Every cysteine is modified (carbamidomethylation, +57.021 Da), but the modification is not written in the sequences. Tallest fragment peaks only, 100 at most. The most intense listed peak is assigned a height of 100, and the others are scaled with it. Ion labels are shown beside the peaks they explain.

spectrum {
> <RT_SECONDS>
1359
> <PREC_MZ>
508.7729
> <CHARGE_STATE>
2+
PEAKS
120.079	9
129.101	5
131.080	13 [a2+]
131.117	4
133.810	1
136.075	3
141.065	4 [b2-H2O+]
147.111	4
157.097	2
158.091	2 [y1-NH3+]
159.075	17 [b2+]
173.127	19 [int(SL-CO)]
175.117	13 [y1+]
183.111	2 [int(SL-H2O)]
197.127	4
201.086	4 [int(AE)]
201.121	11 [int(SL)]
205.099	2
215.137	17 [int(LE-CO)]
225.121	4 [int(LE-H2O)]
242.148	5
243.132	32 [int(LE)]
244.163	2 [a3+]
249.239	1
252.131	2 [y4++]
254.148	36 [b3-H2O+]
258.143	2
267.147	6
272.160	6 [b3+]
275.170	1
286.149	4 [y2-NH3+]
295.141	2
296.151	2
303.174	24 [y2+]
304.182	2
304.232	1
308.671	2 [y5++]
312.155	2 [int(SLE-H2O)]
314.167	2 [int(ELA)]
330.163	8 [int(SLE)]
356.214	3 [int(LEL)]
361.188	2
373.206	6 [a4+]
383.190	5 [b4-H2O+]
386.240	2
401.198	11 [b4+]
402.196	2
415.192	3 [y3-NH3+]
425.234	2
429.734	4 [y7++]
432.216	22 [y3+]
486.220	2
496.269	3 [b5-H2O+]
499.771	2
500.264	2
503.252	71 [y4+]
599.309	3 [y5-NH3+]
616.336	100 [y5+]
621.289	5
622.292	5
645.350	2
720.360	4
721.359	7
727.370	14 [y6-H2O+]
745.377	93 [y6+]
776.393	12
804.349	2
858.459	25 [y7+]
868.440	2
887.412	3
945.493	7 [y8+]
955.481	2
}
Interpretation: ASLELAEQR
Match probability: 0.99
Mass error: +1.4 ppm
Intensity explained: 84%
Cleavages seen: 8 of 8
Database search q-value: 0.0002
Neutral mass: 1015.531 Da

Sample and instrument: Digestion enzyme: trypsin. Instrument: Orbitrap Exploris 480; fragmentation: HCD.